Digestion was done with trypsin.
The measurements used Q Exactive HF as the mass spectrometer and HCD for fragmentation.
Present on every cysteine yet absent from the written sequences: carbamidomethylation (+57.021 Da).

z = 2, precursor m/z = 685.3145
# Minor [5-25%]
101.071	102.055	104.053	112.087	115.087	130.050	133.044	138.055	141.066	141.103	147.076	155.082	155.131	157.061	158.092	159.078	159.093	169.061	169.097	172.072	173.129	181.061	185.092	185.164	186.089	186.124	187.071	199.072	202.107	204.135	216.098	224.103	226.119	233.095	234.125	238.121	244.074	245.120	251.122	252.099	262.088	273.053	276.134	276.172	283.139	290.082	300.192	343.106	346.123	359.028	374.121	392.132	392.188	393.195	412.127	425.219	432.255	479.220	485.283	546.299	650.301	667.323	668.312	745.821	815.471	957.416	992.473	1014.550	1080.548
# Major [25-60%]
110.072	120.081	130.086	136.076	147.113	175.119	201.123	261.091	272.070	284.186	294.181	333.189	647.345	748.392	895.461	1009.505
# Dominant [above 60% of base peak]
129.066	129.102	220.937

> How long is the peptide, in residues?
Peptide length = 12 residues.

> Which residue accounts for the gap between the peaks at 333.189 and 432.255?
The gap comes to 99.066. The residue that fits is valine (V), residue mass 99.068.

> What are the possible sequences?
ECANFTTNVSAR
Posterior probability: 0.99

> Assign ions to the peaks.
102.055	a1
112.087	R-NH3 immonium
120.081	F immonium
133.044	C(cam) immonium
158.092	y1-NH3
175.119	y1
262.088	a2
272.070	b2-H2O
290.082	b2
333.189	y3
343.106	b3-H2O
432.255	y4
546.299	y5
647.345	y6
748.392	y7
895.461	y8
992.473	y9-NH3
1009.505	y9
1080.548	y10

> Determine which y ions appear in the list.
y1, y3, y4, y5, y6, y7, y8, y9 and y10.

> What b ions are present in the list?
b2.

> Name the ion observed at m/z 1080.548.
For m/z 1080.548, the assignment is y10: the last 10 residues (ANFTTNVSAR), charge 1+.

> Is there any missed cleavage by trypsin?
It has none.